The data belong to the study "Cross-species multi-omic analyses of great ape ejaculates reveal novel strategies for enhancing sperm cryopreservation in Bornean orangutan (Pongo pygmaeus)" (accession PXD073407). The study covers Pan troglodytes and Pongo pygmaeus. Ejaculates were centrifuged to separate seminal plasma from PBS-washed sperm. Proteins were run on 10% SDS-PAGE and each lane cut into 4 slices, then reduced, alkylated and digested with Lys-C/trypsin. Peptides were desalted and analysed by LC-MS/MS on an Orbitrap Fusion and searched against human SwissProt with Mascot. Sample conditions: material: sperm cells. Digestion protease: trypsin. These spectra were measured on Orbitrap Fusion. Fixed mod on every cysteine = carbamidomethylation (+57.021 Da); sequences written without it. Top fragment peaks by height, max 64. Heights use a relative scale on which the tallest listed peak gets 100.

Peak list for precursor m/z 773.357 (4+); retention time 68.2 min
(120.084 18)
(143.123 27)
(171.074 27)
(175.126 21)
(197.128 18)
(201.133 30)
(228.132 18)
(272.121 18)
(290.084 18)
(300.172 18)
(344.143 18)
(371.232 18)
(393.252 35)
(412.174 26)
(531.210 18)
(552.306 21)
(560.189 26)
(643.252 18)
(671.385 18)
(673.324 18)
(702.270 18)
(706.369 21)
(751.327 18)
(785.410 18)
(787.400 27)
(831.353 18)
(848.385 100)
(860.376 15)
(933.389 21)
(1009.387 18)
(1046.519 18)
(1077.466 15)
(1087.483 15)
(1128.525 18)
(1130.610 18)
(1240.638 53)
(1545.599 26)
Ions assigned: imm F (120.084), PPVV internal (393.252), b5-H2O (531.210), y6 (751.327), b8-NH3 (831.353), b8 (848.385), y9 (1046.519), b11 (1077.466), y11 (1240.638)
Peptide call: DAQSFVEAAGTTNFPANEPPVVPDESCLK (confidence 60%)
Precursor neutral mass: 3089.399 Da